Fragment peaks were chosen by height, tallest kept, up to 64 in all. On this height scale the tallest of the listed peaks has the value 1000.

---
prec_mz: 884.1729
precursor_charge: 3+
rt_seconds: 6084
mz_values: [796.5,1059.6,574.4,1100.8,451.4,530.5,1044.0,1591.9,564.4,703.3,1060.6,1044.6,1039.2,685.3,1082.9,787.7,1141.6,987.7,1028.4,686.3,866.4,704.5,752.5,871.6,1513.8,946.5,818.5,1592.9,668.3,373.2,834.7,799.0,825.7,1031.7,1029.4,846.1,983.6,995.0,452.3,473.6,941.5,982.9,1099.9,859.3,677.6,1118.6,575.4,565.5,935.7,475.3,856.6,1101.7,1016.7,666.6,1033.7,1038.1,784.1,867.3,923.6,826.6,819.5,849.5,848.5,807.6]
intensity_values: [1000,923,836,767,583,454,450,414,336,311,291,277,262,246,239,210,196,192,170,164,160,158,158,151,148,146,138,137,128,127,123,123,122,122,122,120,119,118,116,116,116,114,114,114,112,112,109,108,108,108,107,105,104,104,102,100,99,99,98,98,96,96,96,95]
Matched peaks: 451.4: y1, 452.3: y1 M+1, 475.3: b2, 530.5: b7²⁺, 564.4: y2, 565.5: y2 M+1, 574.4: b3, 575.4: b3 M+1, 677.6: y3, 787.7: y11-H2O²⁺, 796.5: y11²⁺, 818.5: b5, 849.5: b13-H2O²⁺, 935.7: y5, 946.5: b6, 987.7: b15²⁺, 1039.2: y15²⁺, 1044.0: b16²⁺, 1059.6: b7, 1060.6: b7 M+1, 1100.8: b17²⁺, 1591.9: y11, 1592.9: y11 M+1
Possible identities: {"(+304.21)-GIVPM(+15.99)QIPSPEVFEELIK(+304.21)": 0.95}
PTMs: a TMTpro tag on the N-terminus, oxidation on M5 and a TMTpro tag on K18 | Protein's organism: Homo sapiens

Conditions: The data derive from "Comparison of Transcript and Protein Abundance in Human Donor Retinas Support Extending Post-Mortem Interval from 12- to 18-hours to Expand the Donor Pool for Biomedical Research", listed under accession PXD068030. Taxon: Homo sapiens. Recorded for this sample: material: retina (macular punch inferior to fovea); mixed in multiplex: post-mortem interval 12 h and 18 h, 7 donors; fraction: high pH fraction 29% acetonitrile. Digestion protease: trypsin. Fragmentation by CID; spectra measured on Orbitrap Eclipse. Low-resolution MS/MS; allow 0.5 m/z on fragment masses.